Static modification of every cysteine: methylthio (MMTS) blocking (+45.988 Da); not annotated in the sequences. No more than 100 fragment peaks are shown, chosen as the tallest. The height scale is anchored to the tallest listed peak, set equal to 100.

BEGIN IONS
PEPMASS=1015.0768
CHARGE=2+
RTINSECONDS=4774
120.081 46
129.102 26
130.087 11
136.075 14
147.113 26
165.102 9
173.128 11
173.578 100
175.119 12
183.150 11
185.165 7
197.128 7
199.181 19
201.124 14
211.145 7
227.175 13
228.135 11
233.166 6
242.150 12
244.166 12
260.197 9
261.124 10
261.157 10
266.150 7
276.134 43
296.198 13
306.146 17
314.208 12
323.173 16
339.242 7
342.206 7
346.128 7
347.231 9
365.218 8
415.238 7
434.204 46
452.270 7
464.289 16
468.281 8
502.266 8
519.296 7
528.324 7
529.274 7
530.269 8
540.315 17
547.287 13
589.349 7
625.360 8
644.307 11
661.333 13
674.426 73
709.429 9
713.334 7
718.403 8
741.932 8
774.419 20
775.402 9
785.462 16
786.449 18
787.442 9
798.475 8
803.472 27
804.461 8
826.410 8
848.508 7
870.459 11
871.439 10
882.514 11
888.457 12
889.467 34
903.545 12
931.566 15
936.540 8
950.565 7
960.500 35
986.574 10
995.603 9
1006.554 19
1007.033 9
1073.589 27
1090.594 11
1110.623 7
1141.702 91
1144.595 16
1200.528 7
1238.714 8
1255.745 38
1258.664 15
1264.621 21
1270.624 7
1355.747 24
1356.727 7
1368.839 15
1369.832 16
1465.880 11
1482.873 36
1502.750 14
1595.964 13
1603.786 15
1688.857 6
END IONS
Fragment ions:
147.113  y1
260.197  y2
464.289  y4
674.426  y6
803.472  y7
931.566  y8
1141.702  y10
1255.745  y11
1368.839  y12
1482.873  y13
741.932  y13(2+)
1595.964  y14
798.475  y14(2+)
306.146  b3
434.204  b4
547.287  b5
661.333  b6
774.419  b7
888.457  b8
1355.747  b12
129.102  y1-H2O
130.087  y1-NH3
785.462  y7-H2O
786.449  y7-NH3
1238.714  y11-NH3
529.274  b5-H2O
530.269  b5-NH3
644.307  b6-NH3
870.459  b8-H2O
871.439  b8-NH3
519.296  a5
1006.554  prec-NH3(2+)
183.150  internal PL-CO
211.145  internal PL
228.135  internal IN
242.150  internal QI
276.134  internal FQ
339.242  internal PLK
415.238  internal PLGF
468.281  internal PLKE
120.081  F immonium
1369.832  y12 13C
Peptide matches:
- SAFQINLNPLKEPLGFIK	high
Calculated monoisotopic mass: 2028.1408 Da
Backbone bonds with an ion: 12 of 17
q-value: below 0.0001
Protein: Synaptophysin-like protein 1 (Sypl1, O09117)
Precursor neutral mass: 2028.139 Da
Order taken from the database: S1-F3, P9-L10, P13-L14, G15-F16

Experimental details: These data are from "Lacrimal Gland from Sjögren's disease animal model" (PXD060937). Origin (species): Mus musculus. Sample conditions: material: lacrimal gland; strain: BALB/c; health: healthy control; time: 38 weeks of age; extract: urea lysate, S-Trap tryptic digest. The enzyme used for digestion was trypsin. Instrument: Orbitrap Fusion ETD; fragmentation: HCD.